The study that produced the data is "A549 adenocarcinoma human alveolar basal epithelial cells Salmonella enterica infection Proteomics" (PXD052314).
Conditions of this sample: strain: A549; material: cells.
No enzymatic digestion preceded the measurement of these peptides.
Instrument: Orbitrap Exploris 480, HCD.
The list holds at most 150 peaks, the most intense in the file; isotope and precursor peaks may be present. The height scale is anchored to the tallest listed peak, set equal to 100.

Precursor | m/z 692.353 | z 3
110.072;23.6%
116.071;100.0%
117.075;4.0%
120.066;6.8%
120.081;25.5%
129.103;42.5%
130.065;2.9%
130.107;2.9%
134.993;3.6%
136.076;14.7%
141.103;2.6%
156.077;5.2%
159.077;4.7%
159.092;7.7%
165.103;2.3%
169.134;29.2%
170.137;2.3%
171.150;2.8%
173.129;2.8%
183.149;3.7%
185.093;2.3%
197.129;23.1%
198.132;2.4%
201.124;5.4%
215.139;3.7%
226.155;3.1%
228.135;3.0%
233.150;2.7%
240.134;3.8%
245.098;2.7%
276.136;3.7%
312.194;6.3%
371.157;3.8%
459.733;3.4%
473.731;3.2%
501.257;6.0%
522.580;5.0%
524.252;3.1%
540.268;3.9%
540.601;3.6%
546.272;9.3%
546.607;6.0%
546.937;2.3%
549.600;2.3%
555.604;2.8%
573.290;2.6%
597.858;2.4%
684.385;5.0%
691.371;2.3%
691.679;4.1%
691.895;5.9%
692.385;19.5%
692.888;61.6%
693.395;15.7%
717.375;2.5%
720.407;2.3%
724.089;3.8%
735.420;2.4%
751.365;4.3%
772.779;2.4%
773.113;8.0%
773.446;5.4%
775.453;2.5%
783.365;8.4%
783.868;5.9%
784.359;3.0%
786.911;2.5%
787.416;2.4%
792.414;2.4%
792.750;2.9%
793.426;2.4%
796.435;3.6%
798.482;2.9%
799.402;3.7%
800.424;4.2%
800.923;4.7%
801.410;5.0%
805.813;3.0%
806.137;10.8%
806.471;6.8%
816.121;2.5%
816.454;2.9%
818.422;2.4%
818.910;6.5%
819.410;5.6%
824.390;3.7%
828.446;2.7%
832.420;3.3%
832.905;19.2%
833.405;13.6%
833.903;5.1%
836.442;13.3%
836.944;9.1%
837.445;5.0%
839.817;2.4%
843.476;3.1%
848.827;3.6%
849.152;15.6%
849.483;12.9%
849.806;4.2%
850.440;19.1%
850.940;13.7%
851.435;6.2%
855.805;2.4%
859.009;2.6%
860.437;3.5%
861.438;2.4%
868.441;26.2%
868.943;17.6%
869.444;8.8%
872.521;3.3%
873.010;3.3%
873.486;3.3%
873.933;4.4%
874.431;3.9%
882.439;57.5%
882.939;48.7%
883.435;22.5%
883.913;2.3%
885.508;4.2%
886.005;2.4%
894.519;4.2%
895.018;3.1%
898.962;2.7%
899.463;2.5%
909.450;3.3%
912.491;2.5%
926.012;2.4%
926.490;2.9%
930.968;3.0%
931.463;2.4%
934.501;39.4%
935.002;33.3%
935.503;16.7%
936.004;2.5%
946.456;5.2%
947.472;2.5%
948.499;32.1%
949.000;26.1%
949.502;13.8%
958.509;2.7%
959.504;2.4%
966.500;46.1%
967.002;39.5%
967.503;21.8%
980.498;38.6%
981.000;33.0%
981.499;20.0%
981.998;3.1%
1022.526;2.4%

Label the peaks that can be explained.
116.071 = y1, 117.075 = y1 iso1, 120.081 = F immonium, 159.077 = b2, 159.092 = W immonium, 197.129 = y2-H2O, 198.132 = y2-H2O iso1, 215.139 = y2, 312.194 = y3, 473.731 = b9++, 501.257 = b4, 524.252 = b10++, 783.365 = b14++, 783.868 = b14++ iso1, 796.435 = y7-NH3, 824.390 = b15-NH3++, 832.905 = b15++, 833.405 = b15++ iso1, 833.903 = b15++ iso2, 882.439 = b16++, 882.939 = b16++ iso1, 883.435 = b16++ iso2, 930.968 = b17++, 931.463 = b17++ iso1, 946.456 = b9, 980.498 = b18++, 981.000 = b18++ iso1, 981.499 = b18++ iso2, 981.998 = b18++ iso3

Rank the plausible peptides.
TGWRPGSGFTNTM[Oxidation]RVVPVP (99%)

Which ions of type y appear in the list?
y1, y2 and y3.

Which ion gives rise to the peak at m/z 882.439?
At m/z 882.439: b16++, corresponding to the first 16 residues (TGWRPGSGFTNTMRVV), charge 2+.

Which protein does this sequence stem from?
Pyruvate kinase PKM (PKM, P14618, Homo sapiens), residues 513 to 531.

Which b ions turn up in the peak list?
b2, b4, b9, b10, b14, b15, b16, b17 and b18.